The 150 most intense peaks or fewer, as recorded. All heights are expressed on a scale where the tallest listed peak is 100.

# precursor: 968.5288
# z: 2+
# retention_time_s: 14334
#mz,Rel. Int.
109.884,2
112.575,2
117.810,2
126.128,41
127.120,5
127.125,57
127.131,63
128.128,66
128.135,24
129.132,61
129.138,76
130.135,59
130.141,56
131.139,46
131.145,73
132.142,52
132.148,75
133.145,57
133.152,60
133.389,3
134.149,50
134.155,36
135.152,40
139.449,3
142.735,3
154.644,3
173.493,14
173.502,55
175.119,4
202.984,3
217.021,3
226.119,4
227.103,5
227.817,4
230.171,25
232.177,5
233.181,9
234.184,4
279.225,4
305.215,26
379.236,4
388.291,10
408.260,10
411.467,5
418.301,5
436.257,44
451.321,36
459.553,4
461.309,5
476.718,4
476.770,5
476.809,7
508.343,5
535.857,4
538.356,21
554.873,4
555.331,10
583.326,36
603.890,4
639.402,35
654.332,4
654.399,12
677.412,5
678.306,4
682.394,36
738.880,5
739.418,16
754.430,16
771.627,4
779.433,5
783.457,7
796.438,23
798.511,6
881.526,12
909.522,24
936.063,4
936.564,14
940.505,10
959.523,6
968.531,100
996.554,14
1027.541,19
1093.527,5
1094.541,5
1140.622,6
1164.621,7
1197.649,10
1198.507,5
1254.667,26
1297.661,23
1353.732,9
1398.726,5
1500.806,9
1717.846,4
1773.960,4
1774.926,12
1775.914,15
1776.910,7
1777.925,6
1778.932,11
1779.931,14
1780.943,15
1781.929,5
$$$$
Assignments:
  451.321 y1 +K(+304.21)
  538.356 y2 +S
  639.402 y3 +T
  754.430 y4 +D
  940.505 y5 +W
  1027.541 y6 +S
  1140.622 y7 +L
  1197.649 y8 +G
  1254.667 y9 +G
  1353.732 y10 +V
  1500.806 y11 +F
  436.257 b1 +(+304.21)-M
  583.326 b2 +F
  682.394 b3 +V
  739.418 b4 +G
  796.438 b5 +G
  909.522 b6 +L
  996.554 b7 +S
  1297.661 b9 +WD
  1164.621 b8-H2O
  408.260 a1
  555.331 a2
  654.399 a3
  881.526 a6
  959.523 precursor-H2O(2+)
  968.531 precursor(2+)
  305.215 whole tag
  126.128 reporter
  127.120 reporter
  127.125 reporter
  127.131 reporter
  128.128 reporter
  128.135 reporter
  129.132 reporter
  129.138 reporter
  130.135 reporter
  130.141 reporter
  131.139 reporter
  131.145 reporter
  132.142 reporter
  132.148 reporter
  133.145 reporter
  133.152 reporter
  134.149 reporter
  134.155 reporter
  135.152 reporter
Leading candidate: (+304.21)-MFVGGLSWDTSK(+304.21)
Certainty: confident
Other candidates: n/a
PTMs: a TMTpro tag on the N-terminus and a TMTpro tag on K12 | Elemental formula: C76[13C]14H140N16[15N]4O24S | Calculated monoisotopic mass: 1935.0421 Da | Precursor error: +0.5 ppm | Bond coverage: 11 of 11 | From protein: Heterogeneous nuclear ribonucleoprotein A/B (Hnrnpab, Q99020) | Protein's organism: Mus musculus | Observed mass: 1935.043 Da

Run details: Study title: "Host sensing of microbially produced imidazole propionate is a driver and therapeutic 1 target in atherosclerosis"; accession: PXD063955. The sample material stems from Mus musculus. Proteins were proteolysed with trypsin. Spectra from Orbitrap Fusion, fragmentation method HCD.